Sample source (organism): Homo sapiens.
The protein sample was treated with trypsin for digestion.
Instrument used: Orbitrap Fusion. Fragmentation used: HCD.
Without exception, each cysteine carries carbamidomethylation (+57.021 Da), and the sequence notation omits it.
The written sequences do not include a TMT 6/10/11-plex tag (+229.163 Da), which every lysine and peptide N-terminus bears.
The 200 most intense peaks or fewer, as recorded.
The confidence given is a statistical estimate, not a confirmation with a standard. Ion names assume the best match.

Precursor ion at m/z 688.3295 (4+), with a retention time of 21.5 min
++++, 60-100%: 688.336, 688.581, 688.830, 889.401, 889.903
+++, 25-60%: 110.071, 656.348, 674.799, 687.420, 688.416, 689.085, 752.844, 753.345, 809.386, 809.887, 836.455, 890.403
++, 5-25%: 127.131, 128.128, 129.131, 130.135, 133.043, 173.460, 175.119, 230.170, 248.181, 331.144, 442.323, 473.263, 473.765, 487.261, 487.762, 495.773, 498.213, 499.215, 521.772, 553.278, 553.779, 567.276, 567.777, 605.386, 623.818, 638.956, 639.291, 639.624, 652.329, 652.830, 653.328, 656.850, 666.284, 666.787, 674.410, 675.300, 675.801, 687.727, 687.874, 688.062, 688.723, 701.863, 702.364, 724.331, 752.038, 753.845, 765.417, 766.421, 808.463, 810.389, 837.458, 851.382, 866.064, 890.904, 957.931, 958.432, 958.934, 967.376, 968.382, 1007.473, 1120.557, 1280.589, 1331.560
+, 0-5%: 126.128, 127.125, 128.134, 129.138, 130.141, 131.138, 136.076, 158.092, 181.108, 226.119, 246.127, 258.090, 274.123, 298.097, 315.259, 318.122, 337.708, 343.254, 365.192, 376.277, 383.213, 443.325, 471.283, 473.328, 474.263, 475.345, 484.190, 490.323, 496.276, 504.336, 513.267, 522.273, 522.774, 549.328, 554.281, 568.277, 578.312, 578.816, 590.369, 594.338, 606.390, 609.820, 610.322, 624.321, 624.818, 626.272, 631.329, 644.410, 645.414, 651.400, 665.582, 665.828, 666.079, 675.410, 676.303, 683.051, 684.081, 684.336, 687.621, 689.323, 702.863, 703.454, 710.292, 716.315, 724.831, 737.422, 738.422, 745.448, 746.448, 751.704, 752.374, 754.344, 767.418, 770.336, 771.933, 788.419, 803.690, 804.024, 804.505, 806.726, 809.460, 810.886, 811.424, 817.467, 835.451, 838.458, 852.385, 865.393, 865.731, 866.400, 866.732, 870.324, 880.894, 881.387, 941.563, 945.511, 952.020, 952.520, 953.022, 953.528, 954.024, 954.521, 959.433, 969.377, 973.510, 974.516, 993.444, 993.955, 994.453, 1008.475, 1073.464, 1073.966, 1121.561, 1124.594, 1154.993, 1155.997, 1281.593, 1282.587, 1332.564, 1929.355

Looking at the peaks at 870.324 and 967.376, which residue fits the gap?
The step is 97.052; proline (P) has residue mass 97.053 and matches it.

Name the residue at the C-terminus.
Arginine, written R.

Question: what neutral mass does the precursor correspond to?
Mass (neutral) 2749.289 Da, computed as (m/z − 1.00728) × 4.

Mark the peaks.
y1+ +R at 175.119, y3+ +YC at 498.213, y5+ +PD at 710.292, y6+ +C at 870.324, y7+ +P at 967.376, y7++ at 484.190, y10++ +GAR at 626.272, y11++ +P at 674.799, y12++ +V at 724.331, y13++ +G at 752.844, y14++ +L at 809.386, y15++ +C at 889.401, y16++ +H at 957.931, y16+++ at 638.956, y17++ +A at 993.444, y18++ +C at 1073.464, y19++ +Y at 1154.993, y19+++ at 770.336, b1+ +L at 343.254, b2+ +V at 442.323, b3+ +Y at 605.386, b4+ +C at 765.417, b5+ +A at 836.455, b6+ +H at 973.510, b6++ at 487.261, b7++ +C at 567.276, b8++ +L at 623.818, b9++ +G at 652.329, b10++ +V at 701.863, b18+++ at 751.704, y1-NH3+ at 158.092, y2-NH3+ at 318.122, y11-NH3+ at 1331.560, y11-NH3++ at 666.284, y15-NH3++ at 880.894, a1+ at 315.259, a4+ at 737.422, a5+ at 808.463, p++++ at 688.336, int. PGA at 226.119, int. CL-CO at 246.127, int. PC at 258.090, int. CL at 274.123, int. HC at 298.097, int. CLG at 331.144, imm(H) at 110.071, imm(C(cam)) at 133.043, imm(Y) at 136.076, cleaved tag at 230.170, reporter at 126.128, reporter at 127.125, reporter at 127.131, reporter at 128.128, reporter at 128.134, reporter at 129.131, reporter at 129.138, reporter at 130.135, reporter at 130.141, reporter at 131.138, b2+ isotope at 443.325, b6++ isotope at 487.762, y3+ isotope at 499.215, b7++ isotope at 567.777, b7++ 2nd isotope at 568.277, b3+ isotope at 606.390, b8++ isotope at 624.321, b8++ 2nd isotope at 624.818, y16+++ isotope at 639.291, y16+++ 2nd isotope at 639.624, b9++ isotope at 652.830, b9++ 2nd isotope at 653.328, y11-NH3++ isotope at 666.787, y11++ isotope at 675.300, y11++ 2nd isotope at 675.801, y11++ 3rd isotope at 676.303, p++++ isotope at 688.581, p++++ 2nd isotope at 688.830, p++++ 3rd isotope at 689.085, b10++ isotope at 702.364, b10++ 2nd isotope at 702.863, y12++ isotope at 724.831, a4+ isotope at 738.422, b18+++ isotope at 752.038, b18+++ 2nd isotope at 752.374, y13++ isotope at 753.345, y13++ 2nd isotope at 753.845, y13++ 3rd isotope at 754.344, b4+ isotope at 766.421, b4+ 2nd isotope at 767.418, a5+ isotope at 809.460, y14++ isotope at 809.887, y14++ 2nd isotope at 810.389, y14++ 3rd isotope at 810.886, b5+ isotope at 837.458, b5+ 2nd isotope at 838.458, y15++ isotope at 889.903, y15++ 2nd isotope at 890.403, y15++ 3rd isotope at 890.904, y16++ isotope at 958.432, y16++ 2nd isotope at 958.934, y16++ 3rd isotope at 959.433, y7+ isotope at 968.382, y7+ 2nd isotope at 969.377, b6+ isotope at 974.516, y17++ isotope at 993.955, y17++ 2nd isotope at 994.453, y18++ isotope at 1073.966, y11-NH3+ isotope at 1332.564

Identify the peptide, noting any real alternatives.
LVYCAHCLGVPGARPCPDYCR 99%